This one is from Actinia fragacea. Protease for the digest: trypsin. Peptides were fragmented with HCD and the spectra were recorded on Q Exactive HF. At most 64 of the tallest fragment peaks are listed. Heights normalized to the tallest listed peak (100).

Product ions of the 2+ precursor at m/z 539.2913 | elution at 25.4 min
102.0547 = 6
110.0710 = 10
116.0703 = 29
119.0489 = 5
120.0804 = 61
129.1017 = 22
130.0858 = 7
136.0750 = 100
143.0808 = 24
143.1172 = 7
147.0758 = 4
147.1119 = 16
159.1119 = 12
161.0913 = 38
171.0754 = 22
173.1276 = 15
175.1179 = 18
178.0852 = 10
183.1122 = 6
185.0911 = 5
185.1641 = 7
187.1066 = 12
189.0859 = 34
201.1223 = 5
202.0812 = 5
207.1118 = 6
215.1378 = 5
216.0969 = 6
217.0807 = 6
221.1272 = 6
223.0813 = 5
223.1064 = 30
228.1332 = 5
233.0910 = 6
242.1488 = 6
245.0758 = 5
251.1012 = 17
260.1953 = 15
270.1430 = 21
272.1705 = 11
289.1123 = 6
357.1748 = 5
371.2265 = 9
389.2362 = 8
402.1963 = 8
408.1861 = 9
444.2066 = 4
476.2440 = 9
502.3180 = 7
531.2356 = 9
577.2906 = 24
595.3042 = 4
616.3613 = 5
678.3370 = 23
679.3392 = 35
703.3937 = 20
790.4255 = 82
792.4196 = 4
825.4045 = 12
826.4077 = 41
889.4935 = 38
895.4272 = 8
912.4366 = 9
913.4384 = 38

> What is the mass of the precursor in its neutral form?
By the relation M = (m/z − 1.00728) × 2, M is 1076.568 Da.

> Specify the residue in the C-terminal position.
K, lysine.

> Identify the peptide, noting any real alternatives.
STVSSNLELK [very high, 99%]

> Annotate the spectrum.
147.1119 (y1), 260.1953 (y2), 389.2362 (y3), 502.3180 (y4), 616.3613 (y5), 703.3937 (y6), 790.4255 (y7), 889.4935 (y8), 189.0859 (b2), 129.1017 (y1-H2O), 130.0858 (y1-NH3), 371.2265 (y3-H2O), 171.0754 (b2-H2O), 270.1430 (b3-H2O), 357.1748 (b4-H2O), 444.2066 (b5-H2O), 161.0913 (a2), 289.1123 (internal-SSN), 402.1963 (internal-SSNL), 102.0547 (E immonium)

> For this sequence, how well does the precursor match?
The m/z should be 539.2930 in theory, so the error is -3.1 ppm.